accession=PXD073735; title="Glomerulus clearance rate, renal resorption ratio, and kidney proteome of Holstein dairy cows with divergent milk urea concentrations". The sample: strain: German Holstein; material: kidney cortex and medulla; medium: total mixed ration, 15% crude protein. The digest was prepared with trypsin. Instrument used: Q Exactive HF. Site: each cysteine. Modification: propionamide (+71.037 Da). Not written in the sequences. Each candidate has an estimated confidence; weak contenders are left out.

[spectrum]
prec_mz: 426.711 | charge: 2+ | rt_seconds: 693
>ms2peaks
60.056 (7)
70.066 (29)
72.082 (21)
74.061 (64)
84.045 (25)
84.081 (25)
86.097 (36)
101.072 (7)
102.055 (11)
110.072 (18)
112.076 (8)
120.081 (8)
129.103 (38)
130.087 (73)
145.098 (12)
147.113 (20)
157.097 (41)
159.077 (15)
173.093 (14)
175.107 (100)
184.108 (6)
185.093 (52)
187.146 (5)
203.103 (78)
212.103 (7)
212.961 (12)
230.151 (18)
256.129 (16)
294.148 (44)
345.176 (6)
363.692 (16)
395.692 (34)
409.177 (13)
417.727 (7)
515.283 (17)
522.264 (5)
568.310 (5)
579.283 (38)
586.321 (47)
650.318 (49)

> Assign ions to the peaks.
147.113 (y1 +K), 294.148 (y2 +M[+15.9949]), 409.177 (y3 +D), 522.264 (y4 +L), 579.283 (y5 +G), 650.318 (y6 +A), 203.103 (b2 +TT), 129.103 (y1-H2O), 130.087 (y1-NH3), 230.151 (y2-CH4SO), 345.176 (y3-CH4SO), 515.283 (y5-CH4SO), 586.321 (y6-CH4SO), 185.093 (b2-H2O), 256.129 (b3-H2O), 74.061 (a1), 175.107 (a2), 145.098 (int. TA-CO), 173.093 (int. TA), 84.081 (Imm-K-NH3), 86.097 (Imm-L/I)

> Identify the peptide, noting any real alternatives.
TTAGLDM[+15.9949]K
Certainty: 0.99

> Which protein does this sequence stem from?
T-complex protein 1 subunit beta (CCT2, Q3ZBH0), residues 474 to 481.

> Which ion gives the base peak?
The annotation at m/z 175.107 is a2, which stands for the first 2 residues (TT), charge 1+, minus CO.